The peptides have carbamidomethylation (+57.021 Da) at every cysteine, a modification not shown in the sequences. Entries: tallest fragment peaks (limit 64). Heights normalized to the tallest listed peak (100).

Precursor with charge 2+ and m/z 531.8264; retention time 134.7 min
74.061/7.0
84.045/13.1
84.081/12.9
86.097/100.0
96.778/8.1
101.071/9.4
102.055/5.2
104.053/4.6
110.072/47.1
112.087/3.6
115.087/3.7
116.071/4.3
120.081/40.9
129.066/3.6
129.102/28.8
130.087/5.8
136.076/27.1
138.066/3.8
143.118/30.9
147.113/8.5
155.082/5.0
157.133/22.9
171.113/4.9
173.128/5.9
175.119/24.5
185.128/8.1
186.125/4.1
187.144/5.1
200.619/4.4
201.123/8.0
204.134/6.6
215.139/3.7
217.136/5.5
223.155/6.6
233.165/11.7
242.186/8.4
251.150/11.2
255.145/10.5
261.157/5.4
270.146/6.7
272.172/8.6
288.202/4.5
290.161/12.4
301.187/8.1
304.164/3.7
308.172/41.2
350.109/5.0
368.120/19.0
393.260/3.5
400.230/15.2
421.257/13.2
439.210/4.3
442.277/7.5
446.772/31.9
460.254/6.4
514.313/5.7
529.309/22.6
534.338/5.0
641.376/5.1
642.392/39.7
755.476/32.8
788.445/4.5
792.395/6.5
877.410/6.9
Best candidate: GLHLLSGLPR
Confidence in the match: very strong
Modified residues: none | Theoretical neutral mass: 1061.6346 Da | Intensity explained: 55% | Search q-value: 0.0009 | Measured neutral mass: 1061.638 Da | Order taken from the database: G1-L2, G7-L8
Peak labels: immonium L/I at 86.097 | immonium H at 110.072 | b3 at 308.172 | y6 at 642.392 | y7 at 755.476 | y8++ at 446.772 | a2 at 143.118 | y1 at 175.119 | y5 at 529.309 | b4 at 421.257 | b3-H2O at 290.161 | int. LH at 251.150 | y2-NH3 at 255.145 | y2 at 272.172 | int. LS at 201.123 | y4 at 442.277 | int. LH-CO at 223.155 | int. LS-CO at 173.128 | b5 at 534.338 | b2 at 171.113 | immonium R-NH3 at 112.087 | a4 at 393.260

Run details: Sample conditions: organism: Synechococcus; treatment: cyanophage infection. Enzymatic digestion was performed using trypsin. Instrument and fragmentation method: Q Exactive, HCD.